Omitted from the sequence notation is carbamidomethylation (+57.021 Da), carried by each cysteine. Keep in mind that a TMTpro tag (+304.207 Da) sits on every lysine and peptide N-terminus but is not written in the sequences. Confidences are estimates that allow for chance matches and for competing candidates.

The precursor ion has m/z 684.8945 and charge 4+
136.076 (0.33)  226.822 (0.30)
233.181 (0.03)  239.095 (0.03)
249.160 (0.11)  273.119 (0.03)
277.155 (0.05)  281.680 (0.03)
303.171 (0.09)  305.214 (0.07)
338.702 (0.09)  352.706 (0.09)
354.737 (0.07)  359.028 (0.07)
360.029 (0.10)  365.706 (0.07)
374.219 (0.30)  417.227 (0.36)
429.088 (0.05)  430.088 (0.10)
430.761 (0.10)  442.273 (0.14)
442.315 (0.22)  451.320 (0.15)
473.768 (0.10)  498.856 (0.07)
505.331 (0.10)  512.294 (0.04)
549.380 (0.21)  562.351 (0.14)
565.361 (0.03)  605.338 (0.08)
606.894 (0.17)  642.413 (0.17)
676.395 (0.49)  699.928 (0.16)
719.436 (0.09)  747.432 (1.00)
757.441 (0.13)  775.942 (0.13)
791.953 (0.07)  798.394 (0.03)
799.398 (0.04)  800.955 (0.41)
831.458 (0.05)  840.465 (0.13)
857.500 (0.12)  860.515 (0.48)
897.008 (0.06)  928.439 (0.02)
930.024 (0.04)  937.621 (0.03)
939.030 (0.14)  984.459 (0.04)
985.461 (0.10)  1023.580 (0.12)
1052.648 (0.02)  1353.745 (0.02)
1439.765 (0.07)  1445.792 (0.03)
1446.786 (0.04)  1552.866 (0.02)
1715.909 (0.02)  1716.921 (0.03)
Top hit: SLGNAIYLSDDADTIKK
Estimated confidence: very strong, 99%
Other contenders: none found
Mods: only the fixed ones | Calculated mass: 2735.5527 Da | Share of listed intensity explained: 61% | Backbone bonds with an ion: 15 of 16 | Precursor neutral mass: 2735.549 Da | Residues whose order the peaks leave open: S1-L2
Labelled peaks: 136.076 [imm. Y]; 249.160 [int(IY-CO)]; 277.155 [int(IY)]; 305.214 [tag ion]; 442.315 [y2 2+]; 451.320 [y1]; 498.856 [y3 2+]; 505.331 [b2]; 549.380 [y4 2+]; 562.351 [b3]; 606.894 [y5 2+]; 642.413 [y6 2+]; 676.395 [b4]; 699.928 [y7 2+]; 719.436 [a5]; 747.432 [b5]; 757.441 [y8 2+]; 791.953 [y9-H2O 2+]; 800.955 [y9 2+]; 857.500 [y10 2+]; 860.515 [b6]; 930.024 [y11-H2O 2+]; 939.030 [y11 2+]; 1023.580 [b7]

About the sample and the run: Taxon: Bdellovibrio bacteriovorus HD100. Experimental condition: strain: HD100 and K-12 MG1655; material: cell pellet; genotype: wild type; medium: Ca/HEPES buffer. The protease here was trypsin. The data come from Orbitrap Fusion Lumos.